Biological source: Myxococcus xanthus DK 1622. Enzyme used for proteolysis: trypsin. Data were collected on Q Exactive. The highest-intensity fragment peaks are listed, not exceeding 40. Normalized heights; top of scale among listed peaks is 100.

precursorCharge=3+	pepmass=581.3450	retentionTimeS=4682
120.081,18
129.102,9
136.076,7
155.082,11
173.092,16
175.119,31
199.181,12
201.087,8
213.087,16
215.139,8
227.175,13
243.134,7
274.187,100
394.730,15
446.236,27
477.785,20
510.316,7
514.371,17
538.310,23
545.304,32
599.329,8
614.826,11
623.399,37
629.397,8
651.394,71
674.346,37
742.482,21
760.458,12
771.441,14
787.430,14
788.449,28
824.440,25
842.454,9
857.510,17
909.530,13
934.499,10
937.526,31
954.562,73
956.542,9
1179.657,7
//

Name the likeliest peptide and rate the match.
RGGPGLLHPDLDLILR
Probability correct: 0.90

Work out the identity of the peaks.
175.119 is y1 +R; 514.371 is y4 +LIL; 629.397 is y5 +D; 742.482 is y6 +L; 857.510 is y7 +D; 954.562 is y8 +P; 477.785 is y8^2+; 538.310 is b6; 651.394 is b7 +L; 788.449 is b8 +H; 394.730 is b8^2+; 614.826 is b12^2+; 510.316 is a6; 623.399 is a7; 760.458 is a8; 155.082 is int GP; 199.181 is int LL-CO; 213.087 is int PD; 227.175 is int LL
Apparently also in the isolation window: EAFLRPGALLEVGDVR/3 at m/z 581.32, with 201.087 is b2; 274.187 is y2; 446.236 is y4; 545.304 is y5; 674.346 is y6; 787.430 is y7; 842.454 is b8